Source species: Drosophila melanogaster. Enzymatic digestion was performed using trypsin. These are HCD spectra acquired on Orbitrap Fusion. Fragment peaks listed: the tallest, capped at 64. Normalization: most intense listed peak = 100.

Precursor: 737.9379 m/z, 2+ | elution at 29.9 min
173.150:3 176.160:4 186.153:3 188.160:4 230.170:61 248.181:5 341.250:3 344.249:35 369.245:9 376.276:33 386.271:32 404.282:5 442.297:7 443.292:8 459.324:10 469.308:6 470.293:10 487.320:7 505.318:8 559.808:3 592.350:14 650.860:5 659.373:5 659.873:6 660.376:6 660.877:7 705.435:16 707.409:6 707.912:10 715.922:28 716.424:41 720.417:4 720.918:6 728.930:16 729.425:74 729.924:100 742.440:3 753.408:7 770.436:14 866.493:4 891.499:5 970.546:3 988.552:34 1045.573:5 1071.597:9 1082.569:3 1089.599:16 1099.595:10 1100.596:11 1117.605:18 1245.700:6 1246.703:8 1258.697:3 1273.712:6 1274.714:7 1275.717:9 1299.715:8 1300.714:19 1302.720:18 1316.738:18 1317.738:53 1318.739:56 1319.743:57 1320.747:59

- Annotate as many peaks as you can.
  * 376.276 = y1 +K[+229.1629]
* 505.318 = y2 +E
* 592.350 = y3 +S
* 705.435 = y4 +L
* 891.499 = y6 +GE
* 988.552 = y7 +P
* 1089.599 = y8 +T
* 386.271 = b1 +[+229.1629]-R
* 487.320 = b2 +T
* 770.436 = b5 +PGE
* 970.546 = b7 +LS
* 1099.595 = b8 +E
* 1071.597 = y8-H2O
* 469.308 = b2-H2O
* 470.293 = b2-NH3
* 753.408 = b5-NH3
* 866.493 = b6-NH3
* 1082.569 = b8-NH3
* 459.324 = a2
* 742.440 = a5
* 728.930 = prec-H2O^2+
* 729.425 = prec-NH3^2+
* 230.170 = cleaved tag
* 729.924 = prec-NH3^2+ isotope
* 1100.596 = b8 isotope

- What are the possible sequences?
  [+229.1629]-RTPGELSEK[+229.1629] - very high, 99%